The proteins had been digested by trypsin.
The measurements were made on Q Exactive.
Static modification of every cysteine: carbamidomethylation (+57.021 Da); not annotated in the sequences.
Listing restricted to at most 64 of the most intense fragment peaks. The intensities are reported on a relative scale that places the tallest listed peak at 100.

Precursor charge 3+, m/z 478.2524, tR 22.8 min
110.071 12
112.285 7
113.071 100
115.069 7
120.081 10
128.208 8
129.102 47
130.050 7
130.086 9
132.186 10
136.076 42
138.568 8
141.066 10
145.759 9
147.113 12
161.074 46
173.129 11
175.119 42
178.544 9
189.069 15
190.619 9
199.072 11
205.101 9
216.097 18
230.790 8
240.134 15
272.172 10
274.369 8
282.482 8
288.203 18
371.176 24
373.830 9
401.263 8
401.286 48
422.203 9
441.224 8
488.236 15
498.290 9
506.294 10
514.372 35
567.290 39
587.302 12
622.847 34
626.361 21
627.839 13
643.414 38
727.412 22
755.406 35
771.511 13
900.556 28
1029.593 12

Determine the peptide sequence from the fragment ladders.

The precursor at m/z 478.2524, charge 3+, has a neutral mass of 1431.735 Da.

y series read C-terminus first; origin at water plus a proton (19.018):
y1 175.119: +156.101 = R
y2 288.203: +113.084 = L/I
y3 401.286: +113.083 = L/I
y4 514.372: +113.086 = L/I
y5 643.414: +129.042 = E
y6 771.511: +128.097 = K
y7 900.556: +129.045 = E
y8 1029.593: +129.037 = E
MH+ exceeds the last y ion by 403.15, corresponding to an open gap

What the steps support is [403.15 Da]EEKELLLR; they leave the rest open. Any L could be I.

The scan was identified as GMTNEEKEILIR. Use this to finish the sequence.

403.15 Da is GMTN, whose residues add up to 403.153.
The peptide's calculated mass is 1431.739 Da.

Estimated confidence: 99%
Peak identities: {"161.074": "a2", "175.119": "y1", "189.069": "b2", "288.203": "y2", "401.286": "y3", "506.294": "y8-18^2", "514.372": "y4", "622.847": "y10^2", "643.414": "y5", "771.511": "y6", "900.556": "y7", "1029.593": "y8"}